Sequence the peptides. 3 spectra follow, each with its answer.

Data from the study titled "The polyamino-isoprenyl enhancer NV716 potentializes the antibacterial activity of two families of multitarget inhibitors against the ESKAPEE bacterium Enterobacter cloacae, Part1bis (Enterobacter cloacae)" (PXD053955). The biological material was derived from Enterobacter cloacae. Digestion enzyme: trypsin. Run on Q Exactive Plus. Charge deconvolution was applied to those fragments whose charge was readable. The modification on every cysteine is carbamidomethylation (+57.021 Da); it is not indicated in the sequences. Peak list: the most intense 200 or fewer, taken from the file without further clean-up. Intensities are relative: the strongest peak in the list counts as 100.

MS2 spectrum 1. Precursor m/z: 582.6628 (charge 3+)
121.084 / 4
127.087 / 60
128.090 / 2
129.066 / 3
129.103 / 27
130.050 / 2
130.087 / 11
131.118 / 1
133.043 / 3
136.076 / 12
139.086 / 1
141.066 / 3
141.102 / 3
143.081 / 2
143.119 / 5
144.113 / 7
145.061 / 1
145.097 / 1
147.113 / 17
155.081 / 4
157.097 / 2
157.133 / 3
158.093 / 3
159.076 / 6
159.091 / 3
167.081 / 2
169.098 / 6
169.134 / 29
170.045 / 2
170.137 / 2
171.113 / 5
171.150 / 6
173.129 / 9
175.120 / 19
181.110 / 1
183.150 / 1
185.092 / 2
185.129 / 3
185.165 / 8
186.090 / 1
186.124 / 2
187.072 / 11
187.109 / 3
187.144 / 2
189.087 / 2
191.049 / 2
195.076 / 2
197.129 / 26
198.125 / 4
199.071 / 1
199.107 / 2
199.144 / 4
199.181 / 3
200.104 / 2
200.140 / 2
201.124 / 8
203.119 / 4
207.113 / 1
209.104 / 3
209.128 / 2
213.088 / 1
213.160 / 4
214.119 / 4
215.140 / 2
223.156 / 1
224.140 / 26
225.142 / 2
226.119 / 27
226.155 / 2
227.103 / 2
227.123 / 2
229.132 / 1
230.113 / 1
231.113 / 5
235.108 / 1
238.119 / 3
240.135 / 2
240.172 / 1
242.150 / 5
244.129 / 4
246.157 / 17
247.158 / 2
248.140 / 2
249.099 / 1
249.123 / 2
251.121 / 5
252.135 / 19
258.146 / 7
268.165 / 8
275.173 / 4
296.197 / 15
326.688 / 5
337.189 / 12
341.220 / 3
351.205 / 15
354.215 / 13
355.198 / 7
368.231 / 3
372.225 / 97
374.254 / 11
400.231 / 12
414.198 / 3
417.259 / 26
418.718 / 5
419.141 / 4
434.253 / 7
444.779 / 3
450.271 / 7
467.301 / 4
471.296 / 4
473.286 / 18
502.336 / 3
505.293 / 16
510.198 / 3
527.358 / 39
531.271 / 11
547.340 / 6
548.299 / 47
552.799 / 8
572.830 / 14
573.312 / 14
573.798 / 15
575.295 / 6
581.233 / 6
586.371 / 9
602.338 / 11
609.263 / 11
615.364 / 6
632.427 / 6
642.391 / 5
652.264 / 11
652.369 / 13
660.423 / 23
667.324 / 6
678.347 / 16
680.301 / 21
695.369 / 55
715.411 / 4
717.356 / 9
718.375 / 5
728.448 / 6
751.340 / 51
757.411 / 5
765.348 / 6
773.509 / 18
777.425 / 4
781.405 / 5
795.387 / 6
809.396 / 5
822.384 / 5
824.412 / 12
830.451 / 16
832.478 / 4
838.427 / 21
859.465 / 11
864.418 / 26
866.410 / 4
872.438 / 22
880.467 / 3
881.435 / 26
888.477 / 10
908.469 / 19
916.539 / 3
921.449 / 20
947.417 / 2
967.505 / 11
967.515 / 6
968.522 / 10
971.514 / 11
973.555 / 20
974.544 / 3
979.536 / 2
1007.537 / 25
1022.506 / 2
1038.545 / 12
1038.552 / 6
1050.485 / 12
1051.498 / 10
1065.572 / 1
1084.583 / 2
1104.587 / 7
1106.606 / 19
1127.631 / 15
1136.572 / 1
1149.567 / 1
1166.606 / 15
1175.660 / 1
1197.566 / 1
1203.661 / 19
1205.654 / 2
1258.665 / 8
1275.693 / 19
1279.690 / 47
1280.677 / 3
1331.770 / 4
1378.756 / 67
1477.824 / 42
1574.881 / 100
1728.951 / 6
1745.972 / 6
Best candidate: K[Carbamyl]PVVLQAHLDMVPQK (85%)
Modifications: carbamylation on K1; Precursor mass error: +0.4 ppm; Cleavages seen: 14 of 14; Precursor neutral mass: 1744.967 Da
Fragment ions: 129.103 [y1-H2O], 130.087 [y1-NH3], 144.113 [a1], 147.113 [y1], 252.135 [b2-NH3], 258.146 [y2-NH3], 275.173 [y2], 296.197 [PVV internal], 341.220 [VLQ internal], 351.205 [b3-NH3], 354.215 [y3-H2O], 355.198 [y3-NH3], 368.231 [b3], 372.225 [y3], 450.271 [b4-NH3], 467.301 [b4], 471.296 [y4], 572.830 [b10²⁺], 575.295 [y10-NH3²⁺], 602.338 [y5], 717.356 [y6], 830.451 [y7], 916.539 [b8], 967.505 [y8], 1038.545 [y9], 1127.631 [b10-NH3], 1149.567 [y10-NH3], 1166.606 [y10], 1258.665 [b11-NH3], 1275.693 [b11], 1279.690 [y11], 1378.756 [y12], 1477.824 [y13], 1574.881 [y14], 1745.972 [p]

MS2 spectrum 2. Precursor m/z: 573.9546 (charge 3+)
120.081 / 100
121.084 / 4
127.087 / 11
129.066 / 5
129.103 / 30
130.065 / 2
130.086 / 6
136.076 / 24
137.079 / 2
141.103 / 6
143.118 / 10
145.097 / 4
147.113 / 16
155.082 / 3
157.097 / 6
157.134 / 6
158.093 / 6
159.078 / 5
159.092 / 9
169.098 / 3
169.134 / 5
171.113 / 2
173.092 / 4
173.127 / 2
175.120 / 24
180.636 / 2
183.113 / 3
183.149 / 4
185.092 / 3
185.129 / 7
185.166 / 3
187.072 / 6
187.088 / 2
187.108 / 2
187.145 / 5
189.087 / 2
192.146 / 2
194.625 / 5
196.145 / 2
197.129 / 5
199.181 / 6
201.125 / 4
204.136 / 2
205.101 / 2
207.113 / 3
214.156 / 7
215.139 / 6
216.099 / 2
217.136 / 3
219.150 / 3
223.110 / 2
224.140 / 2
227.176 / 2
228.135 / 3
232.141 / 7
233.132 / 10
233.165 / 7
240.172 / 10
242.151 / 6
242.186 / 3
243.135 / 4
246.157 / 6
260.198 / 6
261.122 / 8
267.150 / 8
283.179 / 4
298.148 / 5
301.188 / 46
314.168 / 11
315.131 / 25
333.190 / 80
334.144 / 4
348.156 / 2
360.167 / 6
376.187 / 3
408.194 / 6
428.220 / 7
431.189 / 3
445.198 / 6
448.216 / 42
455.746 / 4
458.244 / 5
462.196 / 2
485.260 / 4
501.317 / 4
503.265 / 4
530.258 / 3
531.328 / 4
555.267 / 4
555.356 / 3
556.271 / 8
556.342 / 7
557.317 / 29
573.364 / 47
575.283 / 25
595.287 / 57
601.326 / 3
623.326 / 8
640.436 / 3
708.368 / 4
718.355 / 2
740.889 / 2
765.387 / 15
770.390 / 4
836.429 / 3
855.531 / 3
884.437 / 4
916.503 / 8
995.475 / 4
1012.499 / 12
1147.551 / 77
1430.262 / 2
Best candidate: KSPYFFNAGLFN[Deamidated]TGR (99%)
Modifications: deamidation on N12; Precursor mass error: +0.2 ppm; Cleavages seen: 11 of 14; Precursor neutral mass: 1718.842 Da
Fragment ions: 120.081 [imm. F], 121.084 [imm. F M+1], 129.066 [AG internal], 136.076 [imm. Y], 137.079 [imm. Y M+1], 143.118 [GL-CO internal], 157.097 [b3²⁺], 158.093 [y1-NH3], 159.078 [TG internal], 171.113 [GL internal], 175.120 [y1], 185.092 [SP internal], 216.099 [y4-NH3²⁺], 232.141 [y2], 242.151 [AGL internal], 298.148 [y5²⁺], 333.190 [y3], 348.156 [SPY internal], 376.187 [LFN[Deamidated] internal], 408.194 [PYF internal], 431.189 [y4-NH3], 448.216 [y4], 458.244 [b4-H2O], 595.287 [y5], 623.326 [b5], 708.368 [y6], 765.387 [y7], 770.390 [b6], 836.429 [y8], 884.437 [b7], 995.475 [b9-NH3], 1012.499 [b9]

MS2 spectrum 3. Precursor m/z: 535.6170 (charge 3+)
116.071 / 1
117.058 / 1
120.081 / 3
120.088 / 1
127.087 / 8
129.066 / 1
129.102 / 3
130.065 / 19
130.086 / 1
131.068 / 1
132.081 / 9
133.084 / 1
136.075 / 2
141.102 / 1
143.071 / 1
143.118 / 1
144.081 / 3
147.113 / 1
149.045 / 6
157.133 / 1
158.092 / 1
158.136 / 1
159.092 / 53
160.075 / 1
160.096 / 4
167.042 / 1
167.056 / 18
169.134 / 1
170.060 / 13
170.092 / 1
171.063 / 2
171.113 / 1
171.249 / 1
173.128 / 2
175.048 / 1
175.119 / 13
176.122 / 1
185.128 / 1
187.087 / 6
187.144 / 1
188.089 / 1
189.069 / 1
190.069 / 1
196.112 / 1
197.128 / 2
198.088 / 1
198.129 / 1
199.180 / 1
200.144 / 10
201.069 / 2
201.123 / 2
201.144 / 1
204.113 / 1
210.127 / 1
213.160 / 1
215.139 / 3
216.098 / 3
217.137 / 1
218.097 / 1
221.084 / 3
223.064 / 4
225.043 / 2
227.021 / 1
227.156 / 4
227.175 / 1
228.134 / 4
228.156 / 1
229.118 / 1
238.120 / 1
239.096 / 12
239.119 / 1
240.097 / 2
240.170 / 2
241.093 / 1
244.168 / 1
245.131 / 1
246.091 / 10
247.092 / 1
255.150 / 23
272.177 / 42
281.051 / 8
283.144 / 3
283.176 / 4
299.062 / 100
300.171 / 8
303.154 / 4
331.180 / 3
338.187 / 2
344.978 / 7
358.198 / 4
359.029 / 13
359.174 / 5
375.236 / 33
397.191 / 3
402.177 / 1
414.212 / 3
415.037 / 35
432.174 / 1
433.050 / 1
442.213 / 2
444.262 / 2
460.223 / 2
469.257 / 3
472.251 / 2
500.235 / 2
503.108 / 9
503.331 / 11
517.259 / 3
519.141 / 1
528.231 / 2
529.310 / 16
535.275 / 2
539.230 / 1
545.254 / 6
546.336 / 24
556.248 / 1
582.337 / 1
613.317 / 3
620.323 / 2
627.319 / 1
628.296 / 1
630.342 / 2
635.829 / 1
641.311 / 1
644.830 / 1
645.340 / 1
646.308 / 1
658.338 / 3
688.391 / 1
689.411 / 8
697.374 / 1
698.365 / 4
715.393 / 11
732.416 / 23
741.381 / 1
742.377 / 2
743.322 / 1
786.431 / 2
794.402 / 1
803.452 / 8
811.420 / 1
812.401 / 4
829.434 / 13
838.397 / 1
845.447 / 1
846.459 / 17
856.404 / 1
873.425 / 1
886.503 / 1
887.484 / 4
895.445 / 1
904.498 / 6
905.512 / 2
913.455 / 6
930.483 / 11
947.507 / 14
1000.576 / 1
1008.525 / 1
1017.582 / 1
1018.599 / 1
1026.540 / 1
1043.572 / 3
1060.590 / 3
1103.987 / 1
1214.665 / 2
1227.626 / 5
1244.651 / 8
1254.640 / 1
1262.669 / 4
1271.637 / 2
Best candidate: WLGGMLTNWK[Carbamyl]TVR (90%)
Modifications: carbamylation on K10; Precursor mass error: -0.1 ppm; Cleavages seen: 9 of 12; Source protein: Small ribosomal subunit protein uS2 (rpsB, A0A176X538); Protein's organism: Enterobacter cloacae; Precursor neutral mass: 1603.829 Da
Fragment ions: 158.092 [y1-NH3], 159.092 [imm. W], 160.096 [imm. W M+1], 175.119 [y1], 176.122 [y1 M+1], 228.134 [LGG internal], 246.091 [GGM internal], 247.092 [GGM internal M+1], 272.177 [a2], 300.171 [b2], 358.198 [y5-NH3²⁺], 359.174 [LGGM internal], 375.236 [y3], 402.177 [TNW internal], 414.212 [b4], 460.223 [MLTN internal], 517.259 [a5], 529.310 [y4-NH3], 545.254 [b5], 546.336 [y4], 630.342 [a6], 644.830 [y11-NH3²⁺], 658.338 [b6], 715.393 [y5-NH3], 732.416 [y5], 741.381 [b7-H2O], 829.434 [y6-NH3], 846.459 [y6], 856.404 [b8-NH3], 873.425 [b8], 930.483 [y7-NH3], 947.507 [y7], 1043.572 [y8-NH3], 1060.590 [y8]